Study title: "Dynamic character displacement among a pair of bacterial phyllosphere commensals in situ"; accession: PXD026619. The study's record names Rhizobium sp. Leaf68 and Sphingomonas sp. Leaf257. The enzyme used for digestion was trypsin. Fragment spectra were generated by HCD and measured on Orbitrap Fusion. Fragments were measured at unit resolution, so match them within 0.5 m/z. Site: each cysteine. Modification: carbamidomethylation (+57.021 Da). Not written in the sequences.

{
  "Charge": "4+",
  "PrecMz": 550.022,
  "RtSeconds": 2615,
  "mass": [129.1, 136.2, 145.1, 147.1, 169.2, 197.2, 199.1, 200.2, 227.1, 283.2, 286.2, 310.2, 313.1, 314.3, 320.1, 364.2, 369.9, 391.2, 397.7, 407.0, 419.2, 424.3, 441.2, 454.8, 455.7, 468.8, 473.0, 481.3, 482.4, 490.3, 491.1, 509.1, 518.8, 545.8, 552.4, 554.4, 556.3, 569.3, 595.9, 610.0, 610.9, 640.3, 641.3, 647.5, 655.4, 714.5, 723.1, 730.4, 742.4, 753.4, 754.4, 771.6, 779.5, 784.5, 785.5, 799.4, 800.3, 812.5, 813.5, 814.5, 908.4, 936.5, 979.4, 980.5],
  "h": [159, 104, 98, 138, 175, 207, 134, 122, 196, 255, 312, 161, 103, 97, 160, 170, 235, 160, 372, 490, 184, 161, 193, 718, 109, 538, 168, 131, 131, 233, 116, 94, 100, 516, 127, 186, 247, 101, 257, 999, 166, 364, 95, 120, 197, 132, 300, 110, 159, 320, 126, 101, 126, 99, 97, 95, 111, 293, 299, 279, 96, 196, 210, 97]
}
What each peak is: {"136.2": "imm(Y)", "147.1": "y1", "310.2": "y2", "320.1": "b3", "407.0": "b12+++", "419.2": "b4", "441.2": "y3", "468.8": "b9++", "554.4": "y9++", "556.3": "b5", "569.3": "y4", "610.0": "b12++", "640.3": "y5", "641.3": "y5 iso1", "655.4": "b6", "723.1": "b14++", "742.4": "b7", "753.4": "y6", "754.4": "y6 iso1", "779.5": "b15++", "799.4": "b8", "936.5": "b9", "979.4": "y8", "980.5": "y8 iso1"}
Match: (-17.03)-QAHVHVSGHPGQPELAQMYK, near certain, 99%
Mods: cyclisation to pyroglutamate on the N-terminus; Molecular formula: C97H145N29O28S; Backbone bonds with an ion: 15 of 19; Stretches of unproven order: Q1-H3, P10-G11, P13-E14